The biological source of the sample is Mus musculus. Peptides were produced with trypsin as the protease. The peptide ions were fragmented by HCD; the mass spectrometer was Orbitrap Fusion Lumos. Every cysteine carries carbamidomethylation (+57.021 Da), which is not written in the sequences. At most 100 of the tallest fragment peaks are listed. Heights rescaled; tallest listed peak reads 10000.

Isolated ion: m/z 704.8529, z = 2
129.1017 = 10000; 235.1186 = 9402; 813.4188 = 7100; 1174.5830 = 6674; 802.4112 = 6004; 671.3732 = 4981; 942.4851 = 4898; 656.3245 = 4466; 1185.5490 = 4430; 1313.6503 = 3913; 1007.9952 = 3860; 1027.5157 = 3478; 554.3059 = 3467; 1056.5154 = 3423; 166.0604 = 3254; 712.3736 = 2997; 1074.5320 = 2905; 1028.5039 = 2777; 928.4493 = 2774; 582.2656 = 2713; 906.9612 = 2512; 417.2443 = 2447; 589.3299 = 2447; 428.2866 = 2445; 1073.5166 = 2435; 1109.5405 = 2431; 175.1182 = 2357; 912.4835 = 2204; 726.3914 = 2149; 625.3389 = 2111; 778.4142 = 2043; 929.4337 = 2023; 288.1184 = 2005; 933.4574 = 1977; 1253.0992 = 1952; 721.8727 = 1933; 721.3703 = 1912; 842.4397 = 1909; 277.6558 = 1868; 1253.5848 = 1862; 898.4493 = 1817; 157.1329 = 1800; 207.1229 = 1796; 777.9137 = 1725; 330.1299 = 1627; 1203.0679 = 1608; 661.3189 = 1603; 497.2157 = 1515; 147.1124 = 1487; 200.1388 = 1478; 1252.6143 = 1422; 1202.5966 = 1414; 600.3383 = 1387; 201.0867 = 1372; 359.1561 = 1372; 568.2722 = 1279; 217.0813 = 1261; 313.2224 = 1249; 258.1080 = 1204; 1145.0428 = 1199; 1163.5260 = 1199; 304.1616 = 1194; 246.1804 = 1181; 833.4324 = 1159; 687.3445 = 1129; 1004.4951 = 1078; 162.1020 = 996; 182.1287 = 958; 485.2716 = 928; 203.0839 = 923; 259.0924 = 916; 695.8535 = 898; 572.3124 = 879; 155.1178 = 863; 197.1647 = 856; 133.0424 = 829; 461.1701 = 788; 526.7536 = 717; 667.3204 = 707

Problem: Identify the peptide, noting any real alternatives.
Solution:
* PHFDVSHGSAQVK [0.99]

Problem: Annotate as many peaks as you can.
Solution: 147.1124: y1 | 246.1804: y2 | 589.3299: y6 | 726.3914: y7 | 813.4188: y8 | 912.4835: y9 | 1027.5157: y10 | 1174.5830: y11 | 656.3245: y12++ | 235.1186: b2 | 497.2157: b4 | 1163.5260: b11 | 582.2656: b11++ | 129.1017: y1-H2O | 207.1229: a2 | 695.8535: prec-H2O++